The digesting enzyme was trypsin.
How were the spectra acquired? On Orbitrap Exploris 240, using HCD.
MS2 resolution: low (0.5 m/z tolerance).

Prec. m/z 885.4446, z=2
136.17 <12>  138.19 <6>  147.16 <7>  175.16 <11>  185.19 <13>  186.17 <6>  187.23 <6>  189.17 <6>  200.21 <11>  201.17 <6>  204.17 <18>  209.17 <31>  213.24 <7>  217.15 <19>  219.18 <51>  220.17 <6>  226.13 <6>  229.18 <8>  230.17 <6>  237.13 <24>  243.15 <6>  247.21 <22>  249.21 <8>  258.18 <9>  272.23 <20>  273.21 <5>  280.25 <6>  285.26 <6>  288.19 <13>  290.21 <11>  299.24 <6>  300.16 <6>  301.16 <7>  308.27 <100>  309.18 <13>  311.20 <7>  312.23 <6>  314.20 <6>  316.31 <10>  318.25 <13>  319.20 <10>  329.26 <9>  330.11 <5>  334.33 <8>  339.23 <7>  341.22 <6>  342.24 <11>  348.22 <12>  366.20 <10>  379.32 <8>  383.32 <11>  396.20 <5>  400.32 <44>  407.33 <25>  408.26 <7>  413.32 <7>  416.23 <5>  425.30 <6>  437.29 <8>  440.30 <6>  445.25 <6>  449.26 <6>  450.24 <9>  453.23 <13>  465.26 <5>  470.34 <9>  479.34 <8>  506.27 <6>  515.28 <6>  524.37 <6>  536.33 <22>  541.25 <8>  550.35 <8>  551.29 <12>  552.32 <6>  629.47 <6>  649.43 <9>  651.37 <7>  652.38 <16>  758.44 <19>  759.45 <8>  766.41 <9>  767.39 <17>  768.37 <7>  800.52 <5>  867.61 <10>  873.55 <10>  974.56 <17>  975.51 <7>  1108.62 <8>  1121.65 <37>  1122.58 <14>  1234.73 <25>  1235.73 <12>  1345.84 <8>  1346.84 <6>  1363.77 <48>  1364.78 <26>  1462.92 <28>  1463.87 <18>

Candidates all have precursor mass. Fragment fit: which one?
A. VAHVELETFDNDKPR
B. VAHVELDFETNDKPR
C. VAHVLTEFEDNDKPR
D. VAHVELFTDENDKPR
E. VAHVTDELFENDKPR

VAHVELFTDENDKPR, listed as D.

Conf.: near certain
Explained peaks: 308.27 b(3) | 1363.77 y(11) | 400.32 y(3) | 1121.65 y(9) | 1462.92 y(12) | 1364.78 y(11) iso1 | 1234.73 y(10) | 407.33 b(4) | 536.33 b(5) | 272.23 y(2) | 758.44 y(6) | 1463.87 y(12) iso1 | 974.56 y(8) | 1122.58 y(9) iso1 | 1235.73 y(10) iso1 | 383.32 y(3)-NH3 | 175.16 y(1) | 290.21 b(3)-H2O | 873.55 y(7) | 649.43 b(6) | 379.32 a(4) | 437.29 y(7)++ | 759.45 y(6) iso1 | 975.51 y(8) iso1 | 408.26 b(4) iso1 | 629.47 y(5) | 280.25 a(3) | 515.28 y(4) | 800.52 y(13)++